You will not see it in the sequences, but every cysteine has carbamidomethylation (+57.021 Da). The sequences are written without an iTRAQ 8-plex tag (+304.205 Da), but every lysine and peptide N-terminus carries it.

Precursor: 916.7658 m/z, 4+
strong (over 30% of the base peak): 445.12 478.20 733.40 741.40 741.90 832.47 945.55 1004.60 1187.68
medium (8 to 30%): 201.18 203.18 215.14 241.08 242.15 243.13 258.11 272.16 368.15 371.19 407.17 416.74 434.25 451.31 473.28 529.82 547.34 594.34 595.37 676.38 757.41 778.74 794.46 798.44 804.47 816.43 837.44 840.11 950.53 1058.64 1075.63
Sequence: ELEGVILELQEQLTGLIPGDHAPLAQGSK, probability 99%
Modifications: only the fixed ones
Chemical formula: C149[13C]14H271N41[15N]2O51
Calculated monoisotopic mass: 3663.0345 Da
Error: -0.1 ppm
Annotated peaks: 215.14 = internal LT, 242.15 = internal LQ, 243.13 = internal LE, 258.11 = internal QE, 272.16 = internal LTG, 371.19 = internal ELQ, 407.17 = internal PGDH, 434.25 = b1, 451.31 = y1, 478.20 = internal PGDHA, 547.34 = b2, 595.37 = y3, 676.38 = b3, 733.40 = b4, 741.40 = y12 2+, 741.90 = y12 2+ isotope, 794.46 = y5, 804.47 = a5, 832.47 = b5, 945.55 = b6, 1004.60 = y7, 1058.64 = b7, 1075.63 = y8, 1187.68 = b8

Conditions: Derived from Rattus rattus. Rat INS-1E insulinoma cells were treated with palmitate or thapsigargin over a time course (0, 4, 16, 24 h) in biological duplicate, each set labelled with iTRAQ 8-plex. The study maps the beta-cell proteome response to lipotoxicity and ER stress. The sample: material: INS-1E insulinoma cells; strain: INS-1E. The proteins had been digested by trypsin. Measured on LTQ Orbitrap Velos (HCD).